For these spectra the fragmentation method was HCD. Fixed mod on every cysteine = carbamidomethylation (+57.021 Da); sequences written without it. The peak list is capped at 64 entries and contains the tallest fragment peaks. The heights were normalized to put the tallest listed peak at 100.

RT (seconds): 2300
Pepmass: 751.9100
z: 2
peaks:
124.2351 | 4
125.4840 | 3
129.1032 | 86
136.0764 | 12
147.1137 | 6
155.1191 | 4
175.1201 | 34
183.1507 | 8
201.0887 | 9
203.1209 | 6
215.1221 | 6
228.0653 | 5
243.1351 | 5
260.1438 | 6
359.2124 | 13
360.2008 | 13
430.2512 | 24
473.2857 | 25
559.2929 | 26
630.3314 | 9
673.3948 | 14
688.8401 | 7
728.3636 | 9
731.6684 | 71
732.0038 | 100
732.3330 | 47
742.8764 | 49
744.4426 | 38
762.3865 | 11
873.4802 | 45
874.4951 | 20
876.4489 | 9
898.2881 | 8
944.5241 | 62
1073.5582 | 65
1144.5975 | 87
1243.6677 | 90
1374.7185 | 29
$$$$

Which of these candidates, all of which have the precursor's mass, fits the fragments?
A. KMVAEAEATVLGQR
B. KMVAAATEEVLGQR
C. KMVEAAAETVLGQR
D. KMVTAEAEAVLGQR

The answer is A. Matched b and y ions: 16 for A, 10 for B, 13 for C and 8 for D.

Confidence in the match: near certain, 99%
Fragment assignments: y(1) +R at 175.1201 | y(3) +GQ at 360.2008 | y(4) +L at 473.2857 | y(6) +TV at 673.3948 | y(7) +A at 744.4426 | y(8) +E at 873.4802 | y(9) +A at 944.5241 | y(10) +E at 1073.5582 | y(11) +A at 1144.5975 | y(12) +V at 1243.6677 | y(13) +M at 1374.7185 | b(2) +KM at 260.1438 | b(3) +V at 359.2124 | b(4) +A at 430.2512 | b(5) +E at 559.2929 | b(6) +A at 630.3314 | internal-AE at 201.0887